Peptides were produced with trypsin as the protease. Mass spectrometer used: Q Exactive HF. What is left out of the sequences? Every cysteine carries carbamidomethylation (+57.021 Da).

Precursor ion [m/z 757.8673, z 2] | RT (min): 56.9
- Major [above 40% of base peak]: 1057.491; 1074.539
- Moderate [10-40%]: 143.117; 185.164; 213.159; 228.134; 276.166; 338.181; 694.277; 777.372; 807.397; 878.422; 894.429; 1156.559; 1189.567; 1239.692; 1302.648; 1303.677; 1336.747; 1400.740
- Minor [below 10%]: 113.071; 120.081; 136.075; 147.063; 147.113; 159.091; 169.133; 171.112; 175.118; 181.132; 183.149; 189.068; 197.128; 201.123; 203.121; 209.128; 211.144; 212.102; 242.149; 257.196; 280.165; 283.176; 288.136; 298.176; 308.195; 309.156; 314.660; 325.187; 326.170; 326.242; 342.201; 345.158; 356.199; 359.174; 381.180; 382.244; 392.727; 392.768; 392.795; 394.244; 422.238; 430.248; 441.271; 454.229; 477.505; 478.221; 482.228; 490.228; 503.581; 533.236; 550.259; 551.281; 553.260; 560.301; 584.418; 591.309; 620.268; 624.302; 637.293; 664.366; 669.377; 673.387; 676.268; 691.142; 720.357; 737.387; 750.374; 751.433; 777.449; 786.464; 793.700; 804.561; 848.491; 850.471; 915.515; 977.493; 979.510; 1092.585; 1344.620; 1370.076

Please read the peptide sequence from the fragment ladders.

The precursor appears at m/z 757.8673 with charge 2+; its neutral mass is 1513.720 Da.

The y series is read from the C-terminus and starts from water plus a proton (19.018):
y1 175.118: +156.100 = R
y2 338.181: +163.063 = Y
y4 550.259: +212.078 = possibly D + P
y5 637.293: +87.034 = S
y6 750.374: +113.081 = L/I
y7 807.397: +57.023 = G
y8 894.429: +87.032 = S
y9 1057.491: +163.062 = Y
y10 1156.559: +99.068 = V
y12 1344.620: +188.061 = possibly G + M, or S + T
Between the last y ion and the whole peptide (MH+): 170.11 = possibly A + V, or G + L/I

With a proton (1.007) as the starting point, the b ladder from the N-terminus reads:
b2 171.112: +170.105 = possibly A + V, or G + L/I
b3 228.134: +57.022 = G
b4 359.174: +131.040 = M

What the steps support is <170.105>GMVYSGLS<212.078>YR; they leave the rest open. I and L are not distinguished.

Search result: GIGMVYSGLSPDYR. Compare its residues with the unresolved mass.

170.105 = GI (calculated 170.106)
212.078 = PD (calculated 212.080)
The whole peptide comes to 1513.724 Da, against 1513.720 measured.

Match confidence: very high
Peaks accounted for: Imm-Y (136.075), a2 (143.117), b2 (171.112), y1 (175.118), b3 (228.134), int LSP-H2O (280.165), int GMV (288.136), int LSP (298.176), y2 (338.181), b4 (359.174), y4-NH3 (533.236), y4 (550.259), y5-NH3 (620.268), y5 (637.293), y13-H2O(2+) (720.357), y6 (750.374), y7 (807.397), y8 (894.429), y9 (1057.491), y10 (1156.559), y12 (1344.620)
Likely co-fragmented peptide: LPPNIEIIAATM(ox)SK (2+), giving y1 (147.113), b2 (211.144), b3 (308.195), y3 (381.180), b4 (422.238), y4 (482.228), y5 (553.260), y6 (624.302), b6 (664.366), y7 (737.387), b7 (777.449), y8 (850.471), y9 (979.510), y13 (1400.740)